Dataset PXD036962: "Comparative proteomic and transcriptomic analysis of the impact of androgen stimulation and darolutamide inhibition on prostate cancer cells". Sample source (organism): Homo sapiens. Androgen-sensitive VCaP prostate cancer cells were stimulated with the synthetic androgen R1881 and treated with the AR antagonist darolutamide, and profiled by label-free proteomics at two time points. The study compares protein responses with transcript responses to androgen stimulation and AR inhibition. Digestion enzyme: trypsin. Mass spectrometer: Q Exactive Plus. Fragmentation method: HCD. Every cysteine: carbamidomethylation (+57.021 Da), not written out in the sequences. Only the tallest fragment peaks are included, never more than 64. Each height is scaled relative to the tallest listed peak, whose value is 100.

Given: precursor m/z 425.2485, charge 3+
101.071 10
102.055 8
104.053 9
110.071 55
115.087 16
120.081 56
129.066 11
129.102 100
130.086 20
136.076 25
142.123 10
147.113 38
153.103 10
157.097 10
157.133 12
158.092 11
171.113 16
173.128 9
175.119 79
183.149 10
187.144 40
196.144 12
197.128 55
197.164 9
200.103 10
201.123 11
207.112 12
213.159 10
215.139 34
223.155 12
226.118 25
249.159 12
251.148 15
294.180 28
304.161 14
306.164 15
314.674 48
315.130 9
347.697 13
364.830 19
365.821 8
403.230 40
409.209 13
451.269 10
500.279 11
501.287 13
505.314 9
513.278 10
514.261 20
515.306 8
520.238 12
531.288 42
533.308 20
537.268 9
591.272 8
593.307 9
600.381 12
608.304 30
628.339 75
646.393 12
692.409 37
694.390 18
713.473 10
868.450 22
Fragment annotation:
m/z 175.119: y1
m/z 628.339: y5
m/z 120.081: imm(F)
m/z 314.674: y5²⁺
m/z 531.288: y4
m/z 403.230: y3
m/z 514.261: y4-NH3
m/z 533.308: b5
m/z 306.164: y5-NH3²⁺
m/z 304.161: y2
m/z 646.393: b6
m/z 158.092: y1-NH3
m/z 101.071: imm(Q)
m/z 513.278: y4-H2O
m/z 505.314: a5
m/z 102.055: imm(E)
Best hit: KVFASLPQVER
ID confidence: confident
Mods: none | Monoisotopic mass: 1272.7190 Da | Precursor mass error: +3.6 ppm | Share of listed intensity explained: 34% | Bonds covered: 6 of 10 | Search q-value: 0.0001 | Source protein: WD repeat-containing protein 1 (WDR1, O75083) | Protein's organism: Homo sapiens | Order not shown by the fragments: K1-S5